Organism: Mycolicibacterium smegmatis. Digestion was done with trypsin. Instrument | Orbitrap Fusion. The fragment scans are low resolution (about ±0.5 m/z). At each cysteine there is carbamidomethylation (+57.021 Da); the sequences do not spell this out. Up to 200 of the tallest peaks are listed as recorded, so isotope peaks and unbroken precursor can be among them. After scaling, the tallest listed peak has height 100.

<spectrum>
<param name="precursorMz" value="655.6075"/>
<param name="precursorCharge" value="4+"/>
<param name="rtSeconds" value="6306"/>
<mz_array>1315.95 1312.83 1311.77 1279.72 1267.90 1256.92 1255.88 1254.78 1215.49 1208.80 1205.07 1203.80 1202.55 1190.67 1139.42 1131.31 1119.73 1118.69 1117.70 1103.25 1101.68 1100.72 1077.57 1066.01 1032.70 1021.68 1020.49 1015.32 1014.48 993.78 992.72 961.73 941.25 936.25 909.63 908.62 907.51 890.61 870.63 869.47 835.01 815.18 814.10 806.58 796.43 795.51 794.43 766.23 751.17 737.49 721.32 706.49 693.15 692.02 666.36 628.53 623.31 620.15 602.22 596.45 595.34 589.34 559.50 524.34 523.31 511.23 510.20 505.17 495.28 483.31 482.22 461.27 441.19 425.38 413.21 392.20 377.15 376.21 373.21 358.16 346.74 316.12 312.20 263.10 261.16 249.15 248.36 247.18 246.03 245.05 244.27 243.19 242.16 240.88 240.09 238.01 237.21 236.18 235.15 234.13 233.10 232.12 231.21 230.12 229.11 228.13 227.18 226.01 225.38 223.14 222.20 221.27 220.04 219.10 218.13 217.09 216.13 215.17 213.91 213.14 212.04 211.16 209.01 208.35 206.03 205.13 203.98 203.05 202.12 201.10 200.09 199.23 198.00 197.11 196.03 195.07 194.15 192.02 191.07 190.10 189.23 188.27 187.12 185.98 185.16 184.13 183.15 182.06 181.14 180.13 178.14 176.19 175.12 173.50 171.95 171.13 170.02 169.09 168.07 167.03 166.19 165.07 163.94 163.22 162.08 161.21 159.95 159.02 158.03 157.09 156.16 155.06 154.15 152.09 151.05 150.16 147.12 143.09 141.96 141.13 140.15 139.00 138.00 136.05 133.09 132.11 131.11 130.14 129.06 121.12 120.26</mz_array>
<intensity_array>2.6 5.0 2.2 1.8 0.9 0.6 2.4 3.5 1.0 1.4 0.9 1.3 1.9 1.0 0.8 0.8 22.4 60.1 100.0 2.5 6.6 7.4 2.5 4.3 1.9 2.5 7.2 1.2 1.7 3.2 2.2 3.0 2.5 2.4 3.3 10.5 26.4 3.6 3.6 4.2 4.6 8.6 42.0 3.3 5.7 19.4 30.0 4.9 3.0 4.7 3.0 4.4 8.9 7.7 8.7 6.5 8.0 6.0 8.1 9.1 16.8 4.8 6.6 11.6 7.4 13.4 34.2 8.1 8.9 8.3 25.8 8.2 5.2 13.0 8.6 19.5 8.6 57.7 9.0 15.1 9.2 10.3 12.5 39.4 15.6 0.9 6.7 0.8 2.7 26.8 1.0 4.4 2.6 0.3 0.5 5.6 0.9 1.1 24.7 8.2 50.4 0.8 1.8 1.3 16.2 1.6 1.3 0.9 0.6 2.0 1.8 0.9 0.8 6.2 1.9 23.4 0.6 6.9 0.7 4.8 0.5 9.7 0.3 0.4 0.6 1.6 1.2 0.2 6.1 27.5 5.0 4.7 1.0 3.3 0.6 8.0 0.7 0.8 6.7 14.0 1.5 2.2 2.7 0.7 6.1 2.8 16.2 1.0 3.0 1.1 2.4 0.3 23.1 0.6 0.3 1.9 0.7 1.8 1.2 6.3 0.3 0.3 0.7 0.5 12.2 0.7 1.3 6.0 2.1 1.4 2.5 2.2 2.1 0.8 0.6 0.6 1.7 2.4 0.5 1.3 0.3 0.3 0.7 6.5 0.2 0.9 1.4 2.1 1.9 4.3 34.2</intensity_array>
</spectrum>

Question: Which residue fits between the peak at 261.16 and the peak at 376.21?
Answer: With a residue mass of 115.03, aspartate (D) matches the gap of 115.05.

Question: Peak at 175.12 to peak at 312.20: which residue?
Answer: A residue mass of 137.06, that of histidine (H), matches the observed gap of 137.08.

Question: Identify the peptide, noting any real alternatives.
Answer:
1. IFDLFDELPFAGHPIIGAAAVLHR [confident, 99%]

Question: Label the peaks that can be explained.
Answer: immonium F (120.26), y1 (175.12), y3(2+) (213.14), a2 (233.10), b2-H2O (243.19), b2 (261.16), y4(2+) (263.10), y2 (312.20), b3-H2O (358.16), b3 (376.21), b3 iso1 (377.15), y3 (425.38), a4 (461.27), y4 (524.34), y5 (595.34), y6 (666.36), y14(2+) (692.02), y7 (737.49), y8 (794.43), y8 iso1 (795.51), y16(2+) (814.10), y9 (907.51), y9 iso1 (908.62), y19(2+) (992.72), y11 (1117.70), y11 iso1 (1118.69), y12 (1254.78), y12 iso1 (1255.88), y13 (1311.77)

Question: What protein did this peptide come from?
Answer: Phenazine biosynthesis protein PhzF (MSMEI_6598, I7GGP2), residues 63 to 86.

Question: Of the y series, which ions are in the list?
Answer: y1, y2, y3, y4, y5, y6, y7, y8, y9, y11, y12, y13, y14, y16 and y19.

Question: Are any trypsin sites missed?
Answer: Missed cleavages: none.

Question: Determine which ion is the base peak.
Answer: The ion at m/z 1117.70 is y11, corresponding to the last 11 residues (PIIGAAAVLHR), charge 1+.